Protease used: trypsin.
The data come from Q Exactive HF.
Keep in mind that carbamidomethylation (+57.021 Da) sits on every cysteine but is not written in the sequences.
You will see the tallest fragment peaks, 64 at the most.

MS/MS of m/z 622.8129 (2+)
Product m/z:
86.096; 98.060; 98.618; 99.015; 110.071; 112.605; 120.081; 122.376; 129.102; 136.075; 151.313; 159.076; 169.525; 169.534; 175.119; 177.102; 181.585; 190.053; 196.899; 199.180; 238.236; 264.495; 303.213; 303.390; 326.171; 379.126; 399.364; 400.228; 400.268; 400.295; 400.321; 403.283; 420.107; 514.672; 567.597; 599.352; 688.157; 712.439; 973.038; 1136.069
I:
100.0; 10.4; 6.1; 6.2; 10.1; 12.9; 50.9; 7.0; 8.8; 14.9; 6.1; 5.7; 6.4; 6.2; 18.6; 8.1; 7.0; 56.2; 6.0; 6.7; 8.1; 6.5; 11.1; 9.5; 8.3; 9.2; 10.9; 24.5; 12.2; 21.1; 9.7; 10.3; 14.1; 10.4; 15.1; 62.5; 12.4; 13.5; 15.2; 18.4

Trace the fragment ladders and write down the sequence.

Precursor record: m/z 622.8129 | charge 2+ | neutral mass 1243.611 Da.

Take water plus a proton (19.018) as the start and read the y series from the C-terminus:
y1 175.119: +156.101 = R
y(n) 599.352: +424.233 = unidentified residues
y(n) 712.439: +113.087 = L/I
From the final y ion to the full peptide (MH+): 532.18 = unidentified residues

b series, read from the N-terminus, beginning at a proton (1.007):
b1 190.053: +189.046 = M(+15.99) with the terminal +42.01
b3 420.107: +230.054 = maybe D + D

Between the cleavages of b 420.107 and y 712.439, by the precursor mass: 113.08 = L/I

Sequence with mass gaps: [+42.0106]-M[+15.9949]{230.054}LL{424.233}R. I and L are not distinguished.

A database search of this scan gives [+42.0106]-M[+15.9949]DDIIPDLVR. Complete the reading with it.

- DD: calculated 230.054, observed 230.054
- PDLV: calculated 424.232, observed 424.233
Its calculated mass is 1243.612 Da, and the precursor gives 1243.611.

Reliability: 0.99
Fragment matches: {"175.119": "y1", "599.352": "y5", "712.439": "y6", "190.053": "b1", "420.107": "b3", "326.171": "IPD internal", "86.096": "L/I immonium"}